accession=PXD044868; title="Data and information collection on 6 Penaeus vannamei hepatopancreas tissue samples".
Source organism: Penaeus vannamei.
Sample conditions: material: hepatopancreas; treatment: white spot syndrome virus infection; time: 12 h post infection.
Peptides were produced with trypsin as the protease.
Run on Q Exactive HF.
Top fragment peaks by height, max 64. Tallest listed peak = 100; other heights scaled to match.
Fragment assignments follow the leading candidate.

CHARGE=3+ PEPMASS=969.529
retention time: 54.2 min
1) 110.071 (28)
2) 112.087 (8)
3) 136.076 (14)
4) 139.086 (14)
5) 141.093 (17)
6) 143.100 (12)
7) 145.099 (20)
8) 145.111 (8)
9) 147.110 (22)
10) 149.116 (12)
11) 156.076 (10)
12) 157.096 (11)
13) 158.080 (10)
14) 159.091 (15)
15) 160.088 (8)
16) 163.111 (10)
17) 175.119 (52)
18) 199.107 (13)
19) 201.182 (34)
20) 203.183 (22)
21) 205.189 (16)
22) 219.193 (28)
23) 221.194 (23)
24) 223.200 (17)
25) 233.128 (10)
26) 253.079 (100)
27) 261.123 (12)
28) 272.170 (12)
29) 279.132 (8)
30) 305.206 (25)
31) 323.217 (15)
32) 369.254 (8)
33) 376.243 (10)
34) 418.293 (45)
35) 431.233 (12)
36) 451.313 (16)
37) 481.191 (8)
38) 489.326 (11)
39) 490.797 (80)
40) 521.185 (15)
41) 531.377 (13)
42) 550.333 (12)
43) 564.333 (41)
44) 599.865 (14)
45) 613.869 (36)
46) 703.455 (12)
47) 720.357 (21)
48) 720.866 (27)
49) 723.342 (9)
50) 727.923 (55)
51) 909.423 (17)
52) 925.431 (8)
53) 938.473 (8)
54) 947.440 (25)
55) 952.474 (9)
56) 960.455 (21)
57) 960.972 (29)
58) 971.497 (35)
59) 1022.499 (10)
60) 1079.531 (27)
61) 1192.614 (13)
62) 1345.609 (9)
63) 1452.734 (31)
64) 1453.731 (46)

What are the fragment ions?
175.12 -> y1 +R | 431.23 -> y3 +QQ | 723.34 -> y5 +YE | 909.42 -> y6 +W | 1022.50 -> y7 +L | 1079.53 -> y8 +G | 1192.61 -> y9 +L | 1452.73 -> y11 +PY | 369.25 -> b1++ +(itraq8)-K(itraq8) | 490.80 -> b3++ +QD | 564.33 -> b4++ +F | 613.87 -> b5++ +V | 727.92 -> b7++ +LD | 112.09 -> imm R-NH3 | 136.08 -> imm Y | 159.09 -> imm W | 1453.73 -> y11 isotope

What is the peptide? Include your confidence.
(itraq8)-K(itraq8)QDFVLDPYLGLWYEQQR, probability 99%

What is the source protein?
Lipocalin/cytosolic fatty-acid binding domain-containing protein (C7M84_008704, A0A3R7QN91), residues 37 to 54.